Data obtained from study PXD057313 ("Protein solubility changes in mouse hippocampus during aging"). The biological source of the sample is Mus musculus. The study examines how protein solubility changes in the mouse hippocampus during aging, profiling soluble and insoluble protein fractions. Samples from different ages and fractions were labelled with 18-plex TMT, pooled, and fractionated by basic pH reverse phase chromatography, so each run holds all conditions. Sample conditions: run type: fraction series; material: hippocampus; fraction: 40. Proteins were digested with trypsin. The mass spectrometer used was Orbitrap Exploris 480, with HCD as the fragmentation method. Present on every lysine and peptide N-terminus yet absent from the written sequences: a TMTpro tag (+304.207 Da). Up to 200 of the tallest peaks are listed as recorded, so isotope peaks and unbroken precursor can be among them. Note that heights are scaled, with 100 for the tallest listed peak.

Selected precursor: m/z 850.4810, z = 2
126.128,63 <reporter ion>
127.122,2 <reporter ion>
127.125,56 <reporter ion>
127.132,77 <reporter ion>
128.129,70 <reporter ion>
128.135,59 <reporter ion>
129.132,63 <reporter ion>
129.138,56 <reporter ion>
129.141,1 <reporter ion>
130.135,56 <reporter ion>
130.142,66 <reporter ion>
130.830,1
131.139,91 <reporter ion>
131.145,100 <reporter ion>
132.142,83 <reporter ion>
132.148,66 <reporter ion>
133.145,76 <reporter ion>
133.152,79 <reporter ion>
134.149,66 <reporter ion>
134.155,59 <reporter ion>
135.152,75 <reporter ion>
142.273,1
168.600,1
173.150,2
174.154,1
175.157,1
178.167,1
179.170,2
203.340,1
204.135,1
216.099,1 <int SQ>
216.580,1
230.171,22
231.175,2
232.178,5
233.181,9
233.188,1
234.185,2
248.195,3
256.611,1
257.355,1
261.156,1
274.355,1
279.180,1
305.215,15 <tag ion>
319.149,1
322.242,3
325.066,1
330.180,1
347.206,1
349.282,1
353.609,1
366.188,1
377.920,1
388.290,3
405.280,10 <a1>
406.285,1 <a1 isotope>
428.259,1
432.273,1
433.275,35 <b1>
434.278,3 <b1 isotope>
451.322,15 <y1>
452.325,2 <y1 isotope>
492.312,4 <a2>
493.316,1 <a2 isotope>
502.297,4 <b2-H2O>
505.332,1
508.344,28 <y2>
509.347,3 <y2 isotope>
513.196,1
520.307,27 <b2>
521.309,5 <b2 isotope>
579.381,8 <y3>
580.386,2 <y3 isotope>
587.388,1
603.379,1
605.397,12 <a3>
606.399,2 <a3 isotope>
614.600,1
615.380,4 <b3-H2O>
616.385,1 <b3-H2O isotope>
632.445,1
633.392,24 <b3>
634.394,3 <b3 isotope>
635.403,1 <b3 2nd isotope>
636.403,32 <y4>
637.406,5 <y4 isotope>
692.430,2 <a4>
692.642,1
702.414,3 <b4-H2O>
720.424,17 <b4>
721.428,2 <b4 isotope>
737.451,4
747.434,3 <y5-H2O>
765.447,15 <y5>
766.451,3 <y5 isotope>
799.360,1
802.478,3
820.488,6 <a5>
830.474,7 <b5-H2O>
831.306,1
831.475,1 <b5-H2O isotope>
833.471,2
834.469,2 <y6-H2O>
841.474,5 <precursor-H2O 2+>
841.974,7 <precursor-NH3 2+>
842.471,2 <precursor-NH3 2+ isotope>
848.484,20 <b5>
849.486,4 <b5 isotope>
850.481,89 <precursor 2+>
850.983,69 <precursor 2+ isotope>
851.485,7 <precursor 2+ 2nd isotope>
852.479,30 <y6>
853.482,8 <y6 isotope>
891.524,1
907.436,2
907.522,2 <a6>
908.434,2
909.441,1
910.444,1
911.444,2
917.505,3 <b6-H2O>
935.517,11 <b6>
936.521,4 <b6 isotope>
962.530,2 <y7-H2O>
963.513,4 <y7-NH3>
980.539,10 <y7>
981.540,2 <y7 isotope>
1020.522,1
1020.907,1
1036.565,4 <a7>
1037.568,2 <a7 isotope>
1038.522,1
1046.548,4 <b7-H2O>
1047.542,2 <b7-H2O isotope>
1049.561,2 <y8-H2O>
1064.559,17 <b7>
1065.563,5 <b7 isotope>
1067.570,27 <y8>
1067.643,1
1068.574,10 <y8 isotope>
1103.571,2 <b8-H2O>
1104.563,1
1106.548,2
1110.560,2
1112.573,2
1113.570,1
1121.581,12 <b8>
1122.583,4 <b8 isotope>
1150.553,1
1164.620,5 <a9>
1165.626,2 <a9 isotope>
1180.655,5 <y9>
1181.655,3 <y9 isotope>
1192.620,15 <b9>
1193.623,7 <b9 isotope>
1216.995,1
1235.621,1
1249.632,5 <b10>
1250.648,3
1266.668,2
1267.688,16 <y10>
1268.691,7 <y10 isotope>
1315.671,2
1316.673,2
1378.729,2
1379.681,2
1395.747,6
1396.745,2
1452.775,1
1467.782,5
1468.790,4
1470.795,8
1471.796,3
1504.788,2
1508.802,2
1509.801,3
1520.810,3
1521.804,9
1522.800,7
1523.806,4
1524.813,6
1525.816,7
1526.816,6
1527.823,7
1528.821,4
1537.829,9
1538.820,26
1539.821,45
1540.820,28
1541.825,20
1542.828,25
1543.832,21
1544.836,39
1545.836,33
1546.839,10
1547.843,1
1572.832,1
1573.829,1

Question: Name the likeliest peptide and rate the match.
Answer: QSLSQSEGAGK [near certain]

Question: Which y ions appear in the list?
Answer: y1, y2, y3, y4, y5, y6, y7, y8, y9 and y10.

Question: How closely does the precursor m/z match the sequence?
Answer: From the calculated m/z, 850.4772, an error of +4.5 ppm follows.

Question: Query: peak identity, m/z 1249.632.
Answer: m/z 1249.632 is b10: the first 10 residues (QSLSQSEGAG), charge 1+.